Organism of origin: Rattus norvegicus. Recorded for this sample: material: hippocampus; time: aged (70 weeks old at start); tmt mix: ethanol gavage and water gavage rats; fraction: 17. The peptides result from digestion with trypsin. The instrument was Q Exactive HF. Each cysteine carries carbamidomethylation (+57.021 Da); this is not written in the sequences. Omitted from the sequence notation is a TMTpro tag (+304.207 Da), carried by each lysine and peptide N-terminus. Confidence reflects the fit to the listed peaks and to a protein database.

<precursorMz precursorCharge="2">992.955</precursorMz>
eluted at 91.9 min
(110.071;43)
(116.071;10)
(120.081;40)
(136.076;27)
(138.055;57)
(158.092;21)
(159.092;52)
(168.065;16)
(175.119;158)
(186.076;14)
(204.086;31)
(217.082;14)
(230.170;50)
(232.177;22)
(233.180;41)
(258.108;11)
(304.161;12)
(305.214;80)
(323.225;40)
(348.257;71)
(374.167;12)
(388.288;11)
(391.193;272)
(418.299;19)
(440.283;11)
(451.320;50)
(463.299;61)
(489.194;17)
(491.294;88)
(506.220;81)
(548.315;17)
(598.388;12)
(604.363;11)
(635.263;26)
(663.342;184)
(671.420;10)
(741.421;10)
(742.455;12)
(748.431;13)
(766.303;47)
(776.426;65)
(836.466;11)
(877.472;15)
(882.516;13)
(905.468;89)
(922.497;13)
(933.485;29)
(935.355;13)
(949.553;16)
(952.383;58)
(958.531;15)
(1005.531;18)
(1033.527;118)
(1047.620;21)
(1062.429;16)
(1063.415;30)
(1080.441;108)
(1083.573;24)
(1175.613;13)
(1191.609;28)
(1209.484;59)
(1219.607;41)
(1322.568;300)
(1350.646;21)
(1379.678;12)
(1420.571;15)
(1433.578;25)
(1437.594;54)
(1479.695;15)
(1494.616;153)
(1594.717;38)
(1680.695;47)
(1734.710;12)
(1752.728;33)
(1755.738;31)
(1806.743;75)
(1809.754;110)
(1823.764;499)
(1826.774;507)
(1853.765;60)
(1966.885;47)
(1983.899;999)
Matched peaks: y1 = 175.119, y2 = 304.161, y3 = 391.193, y4 = 506.220, y5 = 635.263, y6 = 766.303, y7 = 952.383, y8 = 1080.441, y9 = 1209.484, y10 = 1322.568, y11 = 1437.594, y12 = 1494.616, b1 = 491.294, b2 = 548.315, b3 = 663.342, b4 = 776.426, b5 = 905.468, b6 = 1033.527, b7 = 1219.607, b8 = 1350.646, b9 = 1479.695, b10 = 1594.717, y1-NH3 = 158.092, y3-NH3 = 374.167, y4-NH3 = 489.194, y7-NH3 = 935.355, y8-H2O = 1062.429, y8-NH3 = 1063.415, y11-NH3 = 1420.571, a1 = 463.299, a4 = 748.431, a5 = 877.472, a6 = 1005.531, a7 = 1191.609, W immonium = 159.092, cleaved tag = 305.214
Likeliest peptide: WGDIEQWMEDSER (confident, 99%)
Mods: only the fixed ones
Chemical formula: C80[13C]7H126N20[15N]2O29S
Cleavages seen: 12 of 12
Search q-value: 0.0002
Source protein: LRR binding FLII interacting protein 1 (Lrrfip1, A0ABK0M8G1)
Position in protein: 76-88
Species: Rattus norvegicus
Precursor neutral mass: 1983.895 Da
Stretches of unproven order: none